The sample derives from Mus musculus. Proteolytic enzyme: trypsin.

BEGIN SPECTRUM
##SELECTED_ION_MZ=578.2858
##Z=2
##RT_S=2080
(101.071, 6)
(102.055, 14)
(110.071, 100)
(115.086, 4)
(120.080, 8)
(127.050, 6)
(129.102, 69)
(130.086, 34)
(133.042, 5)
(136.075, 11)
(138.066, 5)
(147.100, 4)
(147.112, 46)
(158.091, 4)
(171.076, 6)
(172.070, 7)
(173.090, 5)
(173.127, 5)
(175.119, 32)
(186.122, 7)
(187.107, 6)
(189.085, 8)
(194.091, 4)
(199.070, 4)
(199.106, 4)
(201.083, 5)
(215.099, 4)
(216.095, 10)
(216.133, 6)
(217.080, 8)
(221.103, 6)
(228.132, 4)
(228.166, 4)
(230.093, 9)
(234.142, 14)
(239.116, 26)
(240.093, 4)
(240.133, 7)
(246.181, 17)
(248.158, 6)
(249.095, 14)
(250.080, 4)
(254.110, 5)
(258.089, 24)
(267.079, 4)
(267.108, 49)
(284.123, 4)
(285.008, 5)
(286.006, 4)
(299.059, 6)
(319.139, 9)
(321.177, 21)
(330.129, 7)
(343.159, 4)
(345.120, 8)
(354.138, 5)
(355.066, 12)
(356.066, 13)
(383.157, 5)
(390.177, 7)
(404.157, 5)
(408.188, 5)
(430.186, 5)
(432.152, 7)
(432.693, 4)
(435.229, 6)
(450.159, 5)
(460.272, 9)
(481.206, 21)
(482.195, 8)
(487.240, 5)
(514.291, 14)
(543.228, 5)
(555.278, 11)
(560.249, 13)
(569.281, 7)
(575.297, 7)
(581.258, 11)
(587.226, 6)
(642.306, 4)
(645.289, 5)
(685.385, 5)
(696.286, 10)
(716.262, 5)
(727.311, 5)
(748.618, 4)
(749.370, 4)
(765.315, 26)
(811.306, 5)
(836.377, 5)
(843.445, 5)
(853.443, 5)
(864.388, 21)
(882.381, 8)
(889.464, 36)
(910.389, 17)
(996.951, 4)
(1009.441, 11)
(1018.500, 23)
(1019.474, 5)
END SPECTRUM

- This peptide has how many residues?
  It has 10 residues.

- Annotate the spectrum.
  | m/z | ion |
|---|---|
| 147.112 | y1 +K |
| 246.181 | y2 +V |
| 460.272 | y4 +S[Formyl]V |
| 575.297 | y5 +D |
| 889.464 | y8 +SQV |
| 1018.500 | y9 +E |
| 267.108 | b2 +HE |
| 354.138 | b3 +S |
| 482.195 | b4 +Q |
| 581.258 | b5 +V |
| 696.286 | b6 +D |
| 811.306 | b7 +S[Formyl] |
| 910.389 | b8 +V |
| 1009.441 | b9 +V |
| 129.102 | y1-H2O |
| 130.086 | y1-NH3 |
| 228.166 | y2-H2O |
| 249.095 | b2-H2O |
| 239.116 | a2 |
| 569.281 | p-H2O^2+ |
| 330.129 | VDS[Formyl] internal |
| 343.159 | QVD internal |
| 430.186 | SQVD internal |
| 101.071 | immonium Q |
| 102.055 | immonium E |
| 110.071 | immonium H |

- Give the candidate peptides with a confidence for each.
  HESQVDS[Formyl]VVK
Match probability: 85%
Not ruled out: something else 15%

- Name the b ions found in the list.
  b2, b3, b4, b5, b6, b7, b8 and b9.

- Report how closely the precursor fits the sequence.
  The calculated m/z equals 578.2857; accordingly, the error equals +0.2 ppm.

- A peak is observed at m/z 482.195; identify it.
  At m/z 482.195 the ion is b4, which denotes the first 4 residues (HESQ), charge 1+.

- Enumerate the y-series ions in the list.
  y1, y2, y4, y5, y8 and y9.